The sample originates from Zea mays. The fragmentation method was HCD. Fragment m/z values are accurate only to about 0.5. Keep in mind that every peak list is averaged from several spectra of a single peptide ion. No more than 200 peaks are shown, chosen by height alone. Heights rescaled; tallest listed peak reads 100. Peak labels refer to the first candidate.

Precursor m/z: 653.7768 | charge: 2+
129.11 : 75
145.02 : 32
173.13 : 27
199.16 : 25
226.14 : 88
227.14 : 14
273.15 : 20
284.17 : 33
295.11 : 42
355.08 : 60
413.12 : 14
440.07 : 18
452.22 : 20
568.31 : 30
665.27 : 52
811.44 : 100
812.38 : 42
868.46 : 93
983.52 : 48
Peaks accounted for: 568.31: y(4) | 665.27: y(5) +P | 812.38: y(6) +F | 226.14: b(3) +GPA | 811.44: y(7)-H3PO4 | 983.52: y(9)-H3PO4 | 868.46: b(9) or y(8)-H3PO4
ID: GPADGPFPES[Phospho]PR
Probability: 0.99
Other possibilities: n/a
Chemical formula: C54H80N15O21P
Matched intensity: 54%
Backbone bonds with an ion: 4 of 11